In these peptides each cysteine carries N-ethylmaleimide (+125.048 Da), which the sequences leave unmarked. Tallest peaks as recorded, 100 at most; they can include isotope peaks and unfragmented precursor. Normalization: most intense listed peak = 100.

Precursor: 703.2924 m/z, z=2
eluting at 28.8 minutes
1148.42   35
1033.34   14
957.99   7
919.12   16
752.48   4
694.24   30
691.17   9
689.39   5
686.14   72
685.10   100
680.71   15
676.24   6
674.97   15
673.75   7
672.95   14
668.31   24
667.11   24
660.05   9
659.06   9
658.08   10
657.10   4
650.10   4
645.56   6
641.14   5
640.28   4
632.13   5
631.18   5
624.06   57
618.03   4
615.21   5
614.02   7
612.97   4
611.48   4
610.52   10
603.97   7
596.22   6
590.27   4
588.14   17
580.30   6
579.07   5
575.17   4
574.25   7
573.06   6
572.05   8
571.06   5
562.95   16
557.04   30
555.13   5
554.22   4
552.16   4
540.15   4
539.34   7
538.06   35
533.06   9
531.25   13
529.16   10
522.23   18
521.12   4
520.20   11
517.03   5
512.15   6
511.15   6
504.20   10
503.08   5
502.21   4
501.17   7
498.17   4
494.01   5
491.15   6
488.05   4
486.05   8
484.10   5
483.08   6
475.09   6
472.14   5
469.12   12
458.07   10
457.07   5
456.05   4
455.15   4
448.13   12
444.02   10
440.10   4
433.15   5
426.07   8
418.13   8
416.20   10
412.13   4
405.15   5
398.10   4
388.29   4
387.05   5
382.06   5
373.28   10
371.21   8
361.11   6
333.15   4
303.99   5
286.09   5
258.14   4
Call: SAVDNCQDSWR [0.99]
Modified residues: only the fixed ones
Chemical formula: C57H84N18O22S
Cleavages seen: 8 of 10
Protein's organism: Mus musculus
Measured neutral mass: 1404.570 Da
Identified fragments: {"624.06": "y9++", "1148.42": "y8", "694.24": "p-H2O++", "919.12": "y6", "562.95": "y4", "1033.34": "y7", "448.13": "y3", "469.12": "b5-H2O", "373.28": "b4", "691.17": "y5", "361.11": "y2", "258.14": "b3"}

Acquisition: Protein cleavage by trypsin. Tandem mass spectra were obtained on Orbitrap Fusion Lumos by means of CID fragmentation. Fragment tolerance: 0.5 m/z.